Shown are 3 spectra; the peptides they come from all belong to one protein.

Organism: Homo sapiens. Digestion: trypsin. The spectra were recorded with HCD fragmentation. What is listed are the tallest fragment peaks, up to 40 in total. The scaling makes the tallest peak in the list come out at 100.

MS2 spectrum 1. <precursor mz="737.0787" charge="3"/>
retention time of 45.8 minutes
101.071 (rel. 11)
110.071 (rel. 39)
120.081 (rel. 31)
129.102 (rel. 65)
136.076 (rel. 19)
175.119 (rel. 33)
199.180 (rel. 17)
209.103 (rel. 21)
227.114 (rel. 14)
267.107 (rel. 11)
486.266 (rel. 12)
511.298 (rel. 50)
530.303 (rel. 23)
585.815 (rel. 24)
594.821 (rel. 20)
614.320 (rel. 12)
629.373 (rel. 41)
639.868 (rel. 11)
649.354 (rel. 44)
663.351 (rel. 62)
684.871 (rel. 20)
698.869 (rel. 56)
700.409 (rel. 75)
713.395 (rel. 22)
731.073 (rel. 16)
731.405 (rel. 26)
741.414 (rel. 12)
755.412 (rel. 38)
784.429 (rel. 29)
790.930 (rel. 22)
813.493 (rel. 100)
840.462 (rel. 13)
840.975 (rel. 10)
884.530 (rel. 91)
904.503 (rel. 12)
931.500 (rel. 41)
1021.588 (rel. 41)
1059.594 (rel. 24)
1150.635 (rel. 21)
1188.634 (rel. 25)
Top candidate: SRLEQVAFKEHALAVQVQR
Confidence: 99%
Peaks accounted for: {"101.071": "imm. Q", "110.071": "imm. H", "120.081": "imm. F", "175.119": "y1", "209.103": "internal-HA", "227.114": "b2-NH3", "267.107": "internal-EH", "486.266": "b4", "511.298": "y9++", "530.303": "y4", "585.815": "b10-H2O++", "594.821": "b10++", "614.320": "b5", "629.373": "y5", "639.868": "y11++", "663.351": "b11++", "698.869": "b12++", "700.409": "y6", "713.395": "b6", "731.073": "precursor-H2O+++", "731.405": "precursor-NH3+++", "755.412": "b13++", "784.429": "b7", "790.930": "b14++", "813.493": "y7", "840.462": "b15++", "884.530": "y8", "931.500": "b8", "1021.588": "y9", "1059.594": "b9", "1150.635": "y10", "1188.634": "b10"}

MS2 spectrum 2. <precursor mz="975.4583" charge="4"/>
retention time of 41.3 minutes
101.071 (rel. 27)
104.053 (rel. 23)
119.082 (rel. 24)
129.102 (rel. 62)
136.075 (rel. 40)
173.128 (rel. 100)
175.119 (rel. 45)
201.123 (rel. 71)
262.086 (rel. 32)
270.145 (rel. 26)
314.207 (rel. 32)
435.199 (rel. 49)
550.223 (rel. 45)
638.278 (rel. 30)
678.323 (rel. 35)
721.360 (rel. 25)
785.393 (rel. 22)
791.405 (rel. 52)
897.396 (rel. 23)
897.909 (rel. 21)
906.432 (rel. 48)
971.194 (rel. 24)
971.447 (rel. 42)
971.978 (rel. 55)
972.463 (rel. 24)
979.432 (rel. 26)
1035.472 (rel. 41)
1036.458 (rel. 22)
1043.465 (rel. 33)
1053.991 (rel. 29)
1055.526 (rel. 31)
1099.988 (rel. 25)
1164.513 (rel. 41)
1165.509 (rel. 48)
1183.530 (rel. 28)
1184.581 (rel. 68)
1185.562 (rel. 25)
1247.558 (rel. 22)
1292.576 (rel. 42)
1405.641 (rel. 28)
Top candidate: SLLAEQREQEKEQMLEYMEQLQEEDLKDMER
Confidence: 99%
Peaks accounted for: {"101.071": "imm. Q", "104.053": "imm. M", "136.075": "imm. Y", "173.128": "a2", "175.119": "y1", "201.123": "b2", "314.207": "b3", "435.199": "y3", "550.223": "y4", "638.278": "y10-NH3++", "678.323": "y5", "721.360": "b12++", "785.393": "b13++", "791.405": "y6", "897.396": "y14++", "906.432": "y7", "971.194": "precursor-NH3++++", "971.447": "precursor-NH3++++ isotope", "971.978": "b16++", "1035.472": "y8", "1043.465": "y16++", "1055.526": "b9", "1099.988": "y17++", "1164.513": "y9", "1165.509": "y18++", "1183.530": "b19++", "1184.581": "b10", "1247.558": "b20++", "1292.576": "y10", "1405.641": "y11"}

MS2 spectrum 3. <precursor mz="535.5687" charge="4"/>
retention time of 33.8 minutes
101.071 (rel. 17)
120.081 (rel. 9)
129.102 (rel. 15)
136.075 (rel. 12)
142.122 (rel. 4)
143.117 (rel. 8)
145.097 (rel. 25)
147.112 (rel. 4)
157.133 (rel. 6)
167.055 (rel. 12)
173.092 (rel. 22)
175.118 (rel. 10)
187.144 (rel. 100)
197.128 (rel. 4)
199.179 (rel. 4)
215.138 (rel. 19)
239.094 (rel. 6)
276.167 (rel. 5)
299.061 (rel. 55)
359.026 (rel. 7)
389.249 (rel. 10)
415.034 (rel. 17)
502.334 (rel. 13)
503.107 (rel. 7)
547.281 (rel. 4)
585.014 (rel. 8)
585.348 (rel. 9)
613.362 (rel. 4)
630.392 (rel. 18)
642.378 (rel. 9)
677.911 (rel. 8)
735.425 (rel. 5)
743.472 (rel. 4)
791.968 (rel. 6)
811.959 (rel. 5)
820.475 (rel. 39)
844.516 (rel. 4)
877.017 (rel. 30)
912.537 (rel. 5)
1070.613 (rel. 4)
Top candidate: TLTALGLDRKPETIQLITR
Confidence: 99%
Peaks accounted for: {"101.071": "imm. Q", "145.097": "internal-TA-CO", "173.092": "internal-TA", "175.118": "y1", "187.144": "a2", "197.128": "b2-H2O", "215.138": "b2", "276.167": "y2", "389.249": "y3", "502.334": "y4", "585.014": "y15+++", "585.348": "y15+++ isotope", "613.362": "y5-NH3", "630.392": "y5", "642.378": "y17+++", "677.911": "y11++", "735.425": "y12++", "743.472": "y6", "791.968": "y13++", "811.959": "y14-NH3++", "820.475": "y14++", "844.516": "y7", "877.017": "y15++", "912.537": "y16++", "1070.613": "y9"}

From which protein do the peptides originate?
Cilia- and flagella-associated protein 45 (CFAP45, Q9UL16).

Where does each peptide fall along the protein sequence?
TLTALGLDRKPETIQLITR (66-84), SLLAEQREQEKEQMLEYMEQLQEEDLKDMER (273-303), SRLEQVAFKEHALAVQVQR (423-441).

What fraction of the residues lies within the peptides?
Coverage: 69 of 551 residues, 13%.